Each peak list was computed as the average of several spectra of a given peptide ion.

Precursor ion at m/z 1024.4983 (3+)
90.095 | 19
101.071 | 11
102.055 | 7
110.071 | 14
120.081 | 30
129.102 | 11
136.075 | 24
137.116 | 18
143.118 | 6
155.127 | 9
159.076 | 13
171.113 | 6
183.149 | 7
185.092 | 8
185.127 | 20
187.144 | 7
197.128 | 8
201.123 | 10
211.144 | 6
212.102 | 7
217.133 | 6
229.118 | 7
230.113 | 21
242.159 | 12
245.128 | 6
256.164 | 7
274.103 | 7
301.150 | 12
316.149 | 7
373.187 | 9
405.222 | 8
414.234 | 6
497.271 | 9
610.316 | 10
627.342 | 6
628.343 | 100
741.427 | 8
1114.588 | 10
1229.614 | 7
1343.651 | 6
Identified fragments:
159.076	b2
230.113	b3
301.150	b4
414.234	b5
212.102	b3-H2O
497.271	b6-H2O
183.149	internal IP-CO
185.127	internal AL
201.123	internal LD-CO
211.144	internal IP
217.133	internal PF-CO
229.118	internal LD
245.128	internal PF
256.164	internal AAL
274.103	internal N(deam)GT
373.187	internal PFQ
101.071	imm(Q)
102.055	imm(E)
120.081	imm(F)
Call: TGAALTLDGATFSSETTLN(deam)N(deam)GTNTIPFQAR (unlikely, 15%); else TGAALTLDGATFSSETTLNN(deam)GTN(deam)TIPFQAR (unlikely, 10%); else TGAALTLDGATFSSETTLNN(deam)GTNTIPFQAR(cit) (unlikely, 10%); else TGAALTLDGATFSSETTLNN(deam)GTNTIPFQ(deam)AR (unlikely, 10%)

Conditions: Biological source: Escherichia coli. The data were collected using HCD fragmentation.